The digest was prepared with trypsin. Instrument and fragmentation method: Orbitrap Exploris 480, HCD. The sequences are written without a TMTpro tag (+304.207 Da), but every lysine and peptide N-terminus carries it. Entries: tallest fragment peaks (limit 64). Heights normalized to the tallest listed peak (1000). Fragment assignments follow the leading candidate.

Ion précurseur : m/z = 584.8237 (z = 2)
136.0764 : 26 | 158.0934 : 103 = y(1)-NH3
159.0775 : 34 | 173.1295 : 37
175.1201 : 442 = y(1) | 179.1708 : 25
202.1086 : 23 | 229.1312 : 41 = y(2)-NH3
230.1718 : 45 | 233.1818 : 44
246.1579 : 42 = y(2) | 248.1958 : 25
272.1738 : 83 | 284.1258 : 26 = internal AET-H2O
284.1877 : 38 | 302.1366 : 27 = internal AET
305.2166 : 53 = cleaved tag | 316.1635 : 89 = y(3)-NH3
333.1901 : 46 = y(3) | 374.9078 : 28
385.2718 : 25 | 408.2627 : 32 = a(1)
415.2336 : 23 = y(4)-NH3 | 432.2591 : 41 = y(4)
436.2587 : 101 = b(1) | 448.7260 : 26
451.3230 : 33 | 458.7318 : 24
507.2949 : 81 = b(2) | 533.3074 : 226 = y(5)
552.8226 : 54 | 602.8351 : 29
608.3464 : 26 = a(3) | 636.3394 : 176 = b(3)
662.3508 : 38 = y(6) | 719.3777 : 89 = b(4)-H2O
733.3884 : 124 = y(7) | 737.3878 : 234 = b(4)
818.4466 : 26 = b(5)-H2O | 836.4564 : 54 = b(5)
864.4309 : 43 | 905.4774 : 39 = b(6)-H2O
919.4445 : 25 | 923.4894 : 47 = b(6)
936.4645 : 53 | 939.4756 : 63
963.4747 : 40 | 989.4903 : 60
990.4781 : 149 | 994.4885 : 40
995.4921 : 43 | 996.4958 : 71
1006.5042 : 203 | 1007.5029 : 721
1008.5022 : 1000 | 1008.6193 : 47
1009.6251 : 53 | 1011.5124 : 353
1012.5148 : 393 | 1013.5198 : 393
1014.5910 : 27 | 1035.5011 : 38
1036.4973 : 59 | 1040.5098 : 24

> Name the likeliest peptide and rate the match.
MAETVSAR
Confidence: 99%